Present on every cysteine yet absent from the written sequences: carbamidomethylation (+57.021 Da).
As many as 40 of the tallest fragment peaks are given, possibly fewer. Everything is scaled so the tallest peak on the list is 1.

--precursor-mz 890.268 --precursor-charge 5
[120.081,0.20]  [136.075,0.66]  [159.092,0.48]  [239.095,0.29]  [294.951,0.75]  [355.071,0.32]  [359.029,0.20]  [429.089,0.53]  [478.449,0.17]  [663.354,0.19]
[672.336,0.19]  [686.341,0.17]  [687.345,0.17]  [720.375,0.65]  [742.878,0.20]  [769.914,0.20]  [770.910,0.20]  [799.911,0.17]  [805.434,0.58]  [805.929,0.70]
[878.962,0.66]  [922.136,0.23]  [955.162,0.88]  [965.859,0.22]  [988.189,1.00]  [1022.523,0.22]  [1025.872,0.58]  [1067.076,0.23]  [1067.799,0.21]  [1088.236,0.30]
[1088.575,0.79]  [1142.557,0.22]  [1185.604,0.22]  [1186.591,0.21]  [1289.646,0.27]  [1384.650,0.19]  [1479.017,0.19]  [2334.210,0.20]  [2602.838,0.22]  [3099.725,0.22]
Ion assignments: 663.354 y11 2+ | 720.375 y12 2+ +N | 769.914 y13 2+ +V | 805.434 y14 2+ +A | 878.962 y15 2+ +F | 922.136 y23 3+ | 955.162 y24 3+ +V | 988.189 y25 3+ +V | 1025.872 y26 3+ +I | 1022.523 b10 | 1185.604 b11 +Y | 686.341 b12 2+ +W | 742.878 b13 2+ +I | 120.081 F immonium | 136.075 Y immonium | 159.092 W immonium | 805.929 y14 2+ isotope
Ranking:
1) SPYGAAKLYAYWIVVNFREAYNLFAVNGILFNHESPRR isolated at M+1, moderate, 80%
2) anything else, very low, 20%
Neutral mass: 4446.304 Da (M+1 peak)

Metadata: Sample source (organism): Homo sapiens. Cleaved with trypsin. Fragmentation by HCD.